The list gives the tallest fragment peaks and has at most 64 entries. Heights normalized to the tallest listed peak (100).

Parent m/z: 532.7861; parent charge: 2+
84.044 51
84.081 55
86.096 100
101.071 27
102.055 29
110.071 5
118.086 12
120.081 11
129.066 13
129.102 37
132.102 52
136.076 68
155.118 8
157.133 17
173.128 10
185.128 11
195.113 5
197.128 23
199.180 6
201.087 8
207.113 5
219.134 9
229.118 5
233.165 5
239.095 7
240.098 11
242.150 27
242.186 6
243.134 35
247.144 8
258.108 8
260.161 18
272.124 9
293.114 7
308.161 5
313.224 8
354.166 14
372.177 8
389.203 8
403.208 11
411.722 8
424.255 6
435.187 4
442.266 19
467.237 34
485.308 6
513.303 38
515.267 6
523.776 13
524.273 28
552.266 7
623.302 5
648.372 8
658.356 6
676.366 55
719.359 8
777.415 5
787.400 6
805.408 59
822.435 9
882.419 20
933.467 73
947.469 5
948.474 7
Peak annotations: 132.102 is y1; 260.161 is y2; 389.203 is y3; 552.266 is y4; 623.302 is y5; 242.186 is b2; 313.224 is b3; 442.266 is b4; 513.303 is b5; 676.366 is b6; 805.408 is b7; 403.208 is b7^2; 933.467 is b8; 467.237 is b8^2; 242.150 is y2-18; 243.134 is y2-17; 372.177 is y3-17; 424.255 is b4-18; 658.356 is b6-18; 787.400 is b7-18; 485.308 is a5; 648.372 is a6; 777.415 is a7; 523.776 is prec-18^2; 524.273 is prec-17^2; 157.133 is LA-28 internal; 185.128 is LA internal; 201.087 is AE internal; 240.098 is EQ-18 internal; 258.108 is EQ internal; 272.124 is AEA internal; 293.114 is YE internal; 435.187 is AEAY internal; 84.044 is imm. E-18; 84.081 is imm. K-17; 86.096 is imm. L/I; 101.071 is imm. Q; 102.055 is imm. E; 136.076 is imm. Y
Top candidate: KLAEAYEQI
Confidence: firm, 99%
Modifications: none; Formula: C48H77N11O16; Precursor mass error: +2.5 ppm; Share of listed intensity explained: 79%; Bonds covered: 7 of 8; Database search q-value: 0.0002; Source protein: Phospholipid-transporting ATPase IH (ATP11A, P98196); Protein positions: 641-649; Taxon: Homo sapiens; Neutral mass: 1063.558 Da; Order not shown by the fragments: K1-L2

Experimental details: The sample analysed here came from Homo sapiens. Data were acquired on peptides that had not been treated with a protease. Instrument and fragmentation method: Orbitrap Fusion, HCD.